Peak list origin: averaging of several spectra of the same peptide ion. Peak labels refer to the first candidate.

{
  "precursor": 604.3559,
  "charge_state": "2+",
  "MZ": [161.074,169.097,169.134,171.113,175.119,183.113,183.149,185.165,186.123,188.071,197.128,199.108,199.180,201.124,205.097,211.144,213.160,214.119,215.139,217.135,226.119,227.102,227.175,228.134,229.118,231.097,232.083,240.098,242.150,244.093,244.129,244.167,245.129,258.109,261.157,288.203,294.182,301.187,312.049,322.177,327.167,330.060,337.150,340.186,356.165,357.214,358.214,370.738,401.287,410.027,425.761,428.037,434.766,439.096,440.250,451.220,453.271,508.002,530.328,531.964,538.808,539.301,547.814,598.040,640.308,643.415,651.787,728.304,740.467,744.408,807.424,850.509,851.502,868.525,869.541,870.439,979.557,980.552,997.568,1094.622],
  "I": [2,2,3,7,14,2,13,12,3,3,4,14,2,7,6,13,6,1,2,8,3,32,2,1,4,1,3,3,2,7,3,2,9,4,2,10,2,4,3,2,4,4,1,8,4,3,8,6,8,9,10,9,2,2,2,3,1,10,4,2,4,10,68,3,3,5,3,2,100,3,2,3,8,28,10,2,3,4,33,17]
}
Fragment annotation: 175.119 y1 +R, 288.203 y2 +L, 401.287 y3 +I, 530.328 y4 +E, 643.415 y5 +L, 740.467 y6 +P, 370.738 y6^2, 868.525 y7 +Q, 434.766 y7^2, 997.568 y8 +E, 1094.622 y9 +P, 547.814 y9^2, 211.144 b2 +IP, 340.186 b3 +E, 807.424 b7, 850.509 y7-H2O, 851.502 y7-NH3, 425.761 y7-H2O^2, 979.557 y8-H2O, 538.808 y9-H2O^2, 539.301 y9-NH3^2, 322.177 b3-H2O, 451.220 b4-NH3, 183.149 a2, 199.108 int PE-CO, 199.180 int IL-CO, 226.119 int QP, 227.102 int PE, 227.175 int IL, 240.098 int EQ-H2O, 258.109 int EQ, 453.271 int PLEI, 869.541 y7 13C, 980.552 y8-H2O 13C
Best hit: IPEQPLEILR (secure)
Elemental formula: C55H94N14O16
Intensity explained: 71%
Bonds covered: 9 of 9
Protein's organism: Escherichia coli
Residues whose order the peaks leave open: none

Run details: The sample analysed here came from Escherichia coli. Ion dissociation was performed by HCD.